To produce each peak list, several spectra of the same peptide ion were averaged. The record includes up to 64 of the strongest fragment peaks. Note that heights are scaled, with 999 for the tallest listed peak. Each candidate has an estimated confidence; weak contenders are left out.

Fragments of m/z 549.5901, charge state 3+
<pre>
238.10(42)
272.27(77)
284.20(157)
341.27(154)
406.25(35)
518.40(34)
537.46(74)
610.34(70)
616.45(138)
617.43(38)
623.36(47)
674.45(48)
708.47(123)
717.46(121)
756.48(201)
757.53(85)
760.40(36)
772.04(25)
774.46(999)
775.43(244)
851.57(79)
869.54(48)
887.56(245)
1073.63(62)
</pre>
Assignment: NGETGDWIGTFQGHK
Probability correct: 0.99
Elemental formula: C72H103N21O24
Monoisotopic mass: 1645.7485 Da
Backbone bonds with an ion: 8 of 14
Order not fixed by the main ion series: N1-T4, G5-D6, F11-Q12, H14-K15
Peak assignments:
| m/z | ion |
|---|---|
| 284.20 | y2 |
| 341.27 | y3 |
| 537.46 | y9^2 |
| 616.45 | y5 |
| 617.43 | y5 iso1 |
| 623.36 | y11^2 |
| 717.46 | y6 |
| 756.48 | y7-H2O |
| 757.53 | y7-H2O iso1 |
| 760.40 | b7 |
| 774.46 | y7 |
| 775.43 | y7 iso1 |
| 869.54 | y8-H2O |
| 887.56 | y8 |
| 1073.63 | y9 |

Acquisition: Taxon: Zea mays. Fragment ions were generated by HCD. Fragment m/z values are accurate only to about 0.5.